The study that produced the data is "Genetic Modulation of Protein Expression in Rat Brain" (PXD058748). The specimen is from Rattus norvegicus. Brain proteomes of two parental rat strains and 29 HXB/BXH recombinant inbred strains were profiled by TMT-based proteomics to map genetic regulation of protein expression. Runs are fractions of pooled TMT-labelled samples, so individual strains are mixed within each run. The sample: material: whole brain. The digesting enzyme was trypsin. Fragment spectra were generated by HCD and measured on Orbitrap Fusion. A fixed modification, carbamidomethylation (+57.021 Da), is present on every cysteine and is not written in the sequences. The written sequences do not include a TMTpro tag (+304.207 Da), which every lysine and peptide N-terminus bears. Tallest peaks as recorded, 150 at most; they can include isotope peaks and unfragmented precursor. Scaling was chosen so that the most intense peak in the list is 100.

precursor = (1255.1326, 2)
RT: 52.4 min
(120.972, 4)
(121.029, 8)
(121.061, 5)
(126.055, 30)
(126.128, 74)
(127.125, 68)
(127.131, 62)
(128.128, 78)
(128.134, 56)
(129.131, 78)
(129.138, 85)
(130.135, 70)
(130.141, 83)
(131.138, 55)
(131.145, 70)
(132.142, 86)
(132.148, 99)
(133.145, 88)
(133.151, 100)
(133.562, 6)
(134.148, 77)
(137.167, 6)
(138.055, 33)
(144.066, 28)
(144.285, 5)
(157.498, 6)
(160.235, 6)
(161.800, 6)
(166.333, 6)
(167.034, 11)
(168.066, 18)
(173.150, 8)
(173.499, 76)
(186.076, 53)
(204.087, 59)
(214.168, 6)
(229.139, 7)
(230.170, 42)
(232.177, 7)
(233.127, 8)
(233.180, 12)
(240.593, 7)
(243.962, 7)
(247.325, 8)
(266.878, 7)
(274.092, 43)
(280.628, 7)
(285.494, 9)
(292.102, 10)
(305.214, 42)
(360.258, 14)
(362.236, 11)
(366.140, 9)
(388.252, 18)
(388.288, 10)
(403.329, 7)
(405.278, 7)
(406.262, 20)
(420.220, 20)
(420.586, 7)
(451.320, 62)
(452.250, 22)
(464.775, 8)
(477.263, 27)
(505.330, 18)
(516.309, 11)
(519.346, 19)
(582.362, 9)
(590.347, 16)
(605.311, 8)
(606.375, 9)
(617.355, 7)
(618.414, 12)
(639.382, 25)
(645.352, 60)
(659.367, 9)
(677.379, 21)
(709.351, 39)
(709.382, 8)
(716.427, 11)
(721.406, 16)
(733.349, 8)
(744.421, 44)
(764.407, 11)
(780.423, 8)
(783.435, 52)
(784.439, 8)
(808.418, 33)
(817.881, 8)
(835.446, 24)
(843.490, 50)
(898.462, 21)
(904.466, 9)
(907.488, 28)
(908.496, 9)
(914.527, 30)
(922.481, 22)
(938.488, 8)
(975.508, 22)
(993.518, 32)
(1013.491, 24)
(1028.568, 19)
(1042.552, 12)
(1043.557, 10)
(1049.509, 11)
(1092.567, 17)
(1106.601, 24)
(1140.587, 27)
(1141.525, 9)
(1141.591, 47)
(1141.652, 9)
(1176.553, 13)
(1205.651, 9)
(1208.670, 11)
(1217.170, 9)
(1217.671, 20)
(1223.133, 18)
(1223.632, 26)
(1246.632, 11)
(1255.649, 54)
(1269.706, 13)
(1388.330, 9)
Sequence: M[Oxidation]QEVVANLQYDDGSGMK (confident)
Formula: C94[13C]14H175N23[15N]4O36S2
Theoretical neutral mass: 2508.2486 Da
Precursor mass error: +0.8 ppm
Share of listed intensity explained: 61%
Backbone bonds with an ion: 13 of 16
Protein match: DNA damage-binding protein 1 (Ddb1, Q9ESW0)
Residues: 1105-1121
Taxon: Rattus norvegicus
Order not shown by the fragments: Q2-E3, A6-N7, G13-S14
Matched peaks:
126.128 reporter ion
127.125 reporter ion
127.131 reporter ion
128.128 reporter ion
128.134 reporter ion
129.131 reporter ion
129.138 reporter ion
130.135 reporter ion
130.141 reporter ion
131.138 reporter ion
131.145 reporter ion
132.142 reporter ion
132.148 reporter ion
133.145 reporter ion
133.151 reporter ion
134.148 reporter ion
305.214 cleaved tag
451.320 y1
452.250 b1
516.309 b2-CH4SO
582.362 y2
639.382 y3
645.352 b3-CH4SO
709.351 b3
709.382 y4-NH3
744.421 b4-CH4SO
780.423 a4
783.435 y5
784.439 y5+i
808.418 b4
843.490 b5-CH4SO
898.462 y6
907.488 b5
908.496 b5+i
914.527 b6-CH4SO
1013.491 y7
1028.568 b7-CH4SO
1092.567 b7
1141.652 b8-CH4SO
1176.553 y8
1205.651 b8
1223.133 prec-CH4SO^2
1223.632 prec-CH4SO^2+i
1269.706 b9-CH4SO